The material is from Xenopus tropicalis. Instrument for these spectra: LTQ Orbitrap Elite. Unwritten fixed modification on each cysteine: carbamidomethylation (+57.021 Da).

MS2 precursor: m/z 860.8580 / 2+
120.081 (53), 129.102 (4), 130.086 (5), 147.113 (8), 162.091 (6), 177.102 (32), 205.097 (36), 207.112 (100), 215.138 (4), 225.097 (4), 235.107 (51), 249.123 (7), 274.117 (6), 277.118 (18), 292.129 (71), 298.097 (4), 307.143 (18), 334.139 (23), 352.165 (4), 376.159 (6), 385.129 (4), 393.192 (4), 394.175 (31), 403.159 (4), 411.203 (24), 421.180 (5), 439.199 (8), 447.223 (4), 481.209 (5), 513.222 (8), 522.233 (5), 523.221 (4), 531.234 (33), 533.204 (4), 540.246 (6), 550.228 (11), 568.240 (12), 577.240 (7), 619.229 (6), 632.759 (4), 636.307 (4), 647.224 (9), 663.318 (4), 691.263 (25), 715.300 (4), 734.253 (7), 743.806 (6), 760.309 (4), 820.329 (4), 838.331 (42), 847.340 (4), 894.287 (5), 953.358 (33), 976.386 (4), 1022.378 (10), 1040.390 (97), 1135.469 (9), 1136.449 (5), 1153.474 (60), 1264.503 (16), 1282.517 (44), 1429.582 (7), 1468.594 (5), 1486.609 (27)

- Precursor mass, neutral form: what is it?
  1719.701 Da = 2 × (m/z − 1.00728).

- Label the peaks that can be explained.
  y(1) +K (147.113), y(2) +C (307.143), y(3) +S (394.175), y(4) +H (531.234), y(5) +C (691.263), y(6) +F (838.331), y(7) +D (953.358), y(8) +S (1040.390), y(9) +L (1153.474), y(9)++ (577.240), y(10) +E (1282.517), y(11) +F (1429.582), y(11)++ (715.300), y(12) +G (1486.609), y(12)++ (743.806), b(2) +SF (235.107), b(3) +G (292.129), b(4) +F (439.199), b(5) +E (568.240), y(1)-H2O (129.102), y(1)-NH3 (130.086), y(3)-H2O (376.159), y(4)-H2O (513.222), y(6)-H2O (820.329), y(8)-H2O (1022.378), y(9)-H2O (1135.469), y(9)-NH3 (1136.449), y(10)-H2O (1264.503), y(10)-H2O++ (632.759), y(12)-H2O (1468.594), b(3)-H2O (274.117), b(5)-H2O (550.228), b(6)-H2O (663.318), a(2) (207.112), a(4) (411.203), a(5) (540.246), FG-CO internal (177.102), FG internal (205.097), HS internal (225.097), FE-CO internal (249.123), FE internal (277.118), CH internal (298.097), GFE internal (334.139), FGF internal (352.165), CHS internal (385.129), GFEL internal (447.223), FGFE internal (481.209), imm(F) (120.081)

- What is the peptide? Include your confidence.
  1. SFGFELSDFCHSCK [0.99]